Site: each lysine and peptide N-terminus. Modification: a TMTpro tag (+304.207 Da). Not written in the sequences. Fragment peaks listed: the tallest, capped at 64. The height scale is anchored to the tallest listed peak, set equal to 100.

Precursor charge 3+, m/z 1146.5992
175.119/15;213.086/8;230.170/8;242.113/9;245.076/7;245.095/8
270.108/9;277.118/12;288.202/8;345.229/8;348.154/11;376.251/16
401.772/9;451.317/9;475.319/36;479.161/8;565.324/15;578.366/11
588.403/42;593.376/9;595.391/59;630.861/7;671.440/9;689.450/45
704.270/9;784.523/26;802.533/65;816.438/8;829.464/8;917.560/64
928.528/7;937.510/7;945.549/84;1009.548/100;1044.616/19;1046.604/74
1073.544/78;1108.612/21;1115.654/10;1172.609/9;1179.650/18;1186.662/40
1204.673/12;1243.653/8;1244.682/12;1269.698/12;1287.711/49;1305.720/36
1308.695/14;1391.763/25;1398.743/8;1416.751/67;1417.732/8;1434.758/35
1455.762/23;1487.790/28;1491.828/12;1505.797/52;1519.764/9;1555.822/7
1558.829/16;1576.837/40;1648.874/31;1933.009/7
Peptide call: AVLTIDETGTEAAAATVFEAVPM(ox)SM(ox)PPILR
ID confidence: very strong, 99%
Mods: oxidation on M23 and oxidation on M25
Calculated monoisotopic mass: 3436.7794 Da
Bonds covered: 20 of 29
Source protein: Alpha-1-antitrypsin 1-2 (Serpina1b, P22599)
Position in protein: 355-384
Species: Mus musculus
Neutral mass: 3436.776 Da
Peaks accounted for: 175.119: y1+; 245.076: internal-DE; 245.095: internal-PM(ox); 277.118: internal-FE; 288.202: y2+; 348.154: internal-FEA; 376.251: b1+; 475.319: b2+; 479.161: internal-PM(ox)SM(ox); 578.366: y5-NH3+; 588.403: b3+; 595.391: y5+; 671.440: b4-H2O+; 689.450: b4+; 784.523: b5-H2O+; 802.533: b5+; 829.464: y7+; 917.560: b6+; 1009.548: y9-CH4SO+; 1046.604: b7+; 1073.544: y9+; 1108.612: y10-CH4SO+; 1172.609: y10+; 1179.650: y11-CH4SO+; 1186.662: b9-H2O+; 1204.673: b9+; 1243.653: y11+; 1287.711: b10-H2O+; 1305.720: b10+; 1308.695: y12-CH4SO+; 1416.751: b11-H2O+; 1434.758: b11+; 1455.762: y13-CH4SO+; 1487.790: b12-H2O+; 1505.797: b12+; 1519.764: y13+; 1558.829: b13-H2O+; 1576.837: b13+

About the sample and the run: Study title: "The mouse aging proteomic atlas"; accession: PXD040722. Material from Mus musculus was analysed. Experimental condition: strain: C57BL/6J; genotype: wild type; mixed in run: ages 6, 15, 24 and 30 months. Proteins were proteolysed with trypsin. Instrument used: Orbitrap Fusion Lumos.